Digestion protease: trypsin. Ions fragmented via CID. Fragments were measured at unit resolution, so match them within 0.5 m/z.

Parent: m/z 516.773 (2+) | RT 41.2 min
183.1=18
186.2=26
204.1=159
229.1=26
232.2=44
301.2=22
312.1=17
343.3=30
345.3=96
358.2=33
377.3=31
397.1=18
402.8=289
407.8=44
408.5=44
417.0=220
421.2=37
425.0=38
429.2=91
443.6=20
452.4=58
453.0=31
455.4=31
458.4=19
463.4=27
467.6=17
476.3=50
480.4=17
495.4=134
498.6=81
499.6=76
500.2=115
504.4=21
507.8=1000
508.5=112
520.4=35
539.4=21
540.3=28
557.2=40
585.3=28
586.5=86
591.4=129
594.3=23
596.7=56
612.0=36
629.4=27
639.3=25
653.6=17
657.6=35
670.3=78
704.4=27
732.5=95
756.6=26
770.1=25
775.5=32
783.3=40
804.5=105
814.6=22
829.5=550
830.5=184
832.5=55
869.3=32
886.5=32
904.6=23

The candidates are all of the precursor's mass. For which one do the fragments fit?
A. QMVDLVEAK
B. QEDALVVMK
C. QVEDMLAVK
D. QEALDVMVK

D fits best.

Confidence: near certain, 99%
Peak annotations:
377.3 → y(3)
476.3 → y(4)
591.4 → y(5)
704.4 → y(6)
775.5 → y(7)
904.6 → y(8)
557.2 → b(5)
229.1 → y(2)-NH3
312.1 → b(3)-NH3
539.4 → b(5)-H2O
540.3 → b(5)-NH3
639.3 → b(6)-NH3
869.3 → b(8)-NH3
301.2 → a(3)
507.8 → parent-H2O++